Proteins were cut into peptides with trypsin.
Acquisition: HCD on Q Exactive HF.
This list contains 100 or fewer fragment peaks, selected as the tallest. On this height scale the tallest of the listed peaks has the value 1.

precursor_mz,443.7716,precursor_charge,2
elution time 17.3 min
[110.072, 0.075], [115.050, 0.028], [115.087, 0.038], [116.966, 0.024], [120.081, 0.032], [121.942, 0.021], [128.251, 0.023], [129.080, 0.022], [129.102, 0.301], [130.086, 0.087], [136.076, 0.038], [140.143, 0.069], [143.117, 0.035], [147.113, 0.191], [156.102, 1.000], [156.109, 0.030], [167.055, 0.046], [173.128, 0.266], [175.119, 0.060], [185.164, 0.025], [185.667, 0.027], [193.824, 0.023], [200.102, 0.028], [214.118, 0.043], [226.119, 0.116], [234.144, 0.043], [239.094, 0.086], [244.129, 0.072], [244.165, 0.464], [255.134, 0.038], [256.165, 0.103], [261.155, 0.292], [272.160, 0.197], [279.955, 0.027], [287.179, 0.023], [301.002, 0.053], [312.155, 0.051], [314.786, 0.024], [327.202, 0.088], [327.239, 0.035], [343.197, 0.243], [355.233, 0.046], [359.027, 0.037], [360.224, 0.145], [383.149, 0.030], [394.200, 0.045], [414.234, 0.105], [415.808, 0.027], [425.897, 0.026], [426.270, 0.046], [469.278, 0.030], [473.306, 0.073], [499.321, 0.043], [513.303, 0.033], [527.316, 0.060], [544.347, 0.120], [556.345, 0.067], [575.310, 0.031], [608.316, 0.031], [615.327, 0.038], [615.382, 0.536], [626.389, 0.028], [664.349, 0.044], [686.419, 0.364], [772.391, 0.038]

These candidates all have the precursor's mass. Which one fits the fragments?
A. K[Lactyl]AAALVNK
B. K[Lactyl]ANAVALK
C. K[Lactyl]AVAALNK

A (K[Lactyl]AAALVNK).

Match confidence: 0.90
Fragment matches: 129.102 = y_1-H2O+, 130.086 = y_1-NH3+, 147.113 = y_1+, 173.128 = a_1+, 214.118 = int(VN), 244.129 = y_2-NH3+, 244.165 = a_2+, 255.134 = b_2-NH3+, 256.165 = int(AAL), 261.155 = y_2+, 272.160 = b_2+, 327.202 = int(LVN), 343.197 = b_3+, 355.233 = int(AALV), 360.224 = y_3+, 414.234 = b_4+, 473.306 = y_4+, 499.321 = a_5+, 527.316 = b_5+, 544.347 = y_5+, 615.382 = y_6+, 626.389 = b_6+, 686.419 = y_7+